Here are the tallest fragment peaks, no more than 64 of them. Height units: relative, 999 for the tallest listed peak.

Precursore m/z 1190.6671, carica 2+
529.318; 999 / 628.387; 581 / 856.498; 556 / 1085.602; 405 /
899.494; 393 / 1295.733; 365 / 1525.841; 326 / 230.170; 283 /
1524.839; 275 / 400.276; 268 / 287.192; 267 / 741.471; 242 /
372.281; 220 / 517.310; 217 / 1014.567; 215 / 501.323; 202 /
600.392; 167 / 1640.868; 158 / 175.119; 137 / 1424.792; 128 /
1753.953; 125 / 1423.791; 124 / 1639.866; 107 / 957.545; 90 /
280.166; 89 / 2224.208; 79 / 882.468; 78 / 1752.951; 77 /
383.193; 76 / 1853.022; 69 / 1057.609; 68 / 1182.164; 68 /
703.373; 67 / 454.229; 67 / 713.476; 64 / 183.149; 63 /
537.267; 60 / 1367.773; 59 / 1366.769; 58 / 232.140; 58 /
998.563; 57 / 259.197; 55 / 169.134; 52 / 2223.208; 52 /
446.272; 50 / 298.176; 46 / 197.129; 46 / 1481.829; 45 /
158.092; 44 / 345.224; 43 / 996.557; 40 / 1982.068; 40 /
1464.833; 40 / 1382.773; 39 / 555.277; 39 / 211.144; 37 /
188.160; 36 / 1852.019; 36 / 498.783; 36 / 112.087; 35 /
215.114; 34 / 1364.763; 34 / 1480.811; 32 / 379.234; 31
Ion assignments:
  175.119 y1
  232.140 y2
  345.224 y3
  446.272 y4
  517.310 y5
  703.373 y7
  899.494 y9
  998.563 y10
  1366.769 y14
  1423.791 y15
  1524.839 y16
  1639.866 y17
  1752.951 y18
  1852.019 y19
  287.192 b1
  400.276 b2
  529.318 b3
  628.387 b4
  741.471 b5
  856.498 b6
  957.545 b7
  1014.567 b8
  1085.602 b9
  1295.733 b11
  1382.773 b12
  1481.829 b13
  158.092 y1-NH3
  215.114 y2-NH3
  882.468 y9-NH3
  996.557 b8-H2O
  1364.763 b12-H2O
  259.197 a1
  372.281 a2
  501.323 a3
  600.392 a4
  713.476 a5
  1057.609 a9
  1182.164 prec-NH3 2+
  169.134 internal VP-CO
  183.149 internal PI-CO
  197.129 internal VP
  211.144 internal PI
  280.166 internal PIS-H2O
  298.176 internal PIS
  383.193 internal PVGE
  454.229 internal PVGEA
  555.277 internal PVGEAT
  112.087 immonium R-NH3
  230.170 tag ion
  1367.773 y14 isotope
  1424.792 y15 isotope
  1525.841 y16 isotope
  1640.868 y17 isotope
  1753.953 y18 isotope
  1853.022 y19 isotope
Hits:
* (tmt)-GLEVIDTGAPISVPVGEATLGR - 0.99
Mods: a TMT 6/10/11-plex tag on the N-terminus
Elemental formula: C102[13C]4H179N26[15N]O34
Theoretical neutral mass: 2379.3212 Da
Precursor mass error: -0.7 ppm
Explained intensity: 95%
Bonds covered: 18 of 21
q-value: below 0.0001
Protein: ATP synthase subunit beta (atpD, Q31KS4)
Protein positions: 78-99
Species: Synechococcus elongatus
Measured neutral mass: 2379.320 Da

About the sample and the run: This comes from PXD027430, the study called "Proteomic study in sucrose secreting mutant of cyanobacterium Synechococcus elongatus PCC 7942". The sample was obtained from Synechococcus elongatus PCC 7942 = FACHB-805. Protein cleavage by trypsin. Mass spectrometer: Q Exactive HF.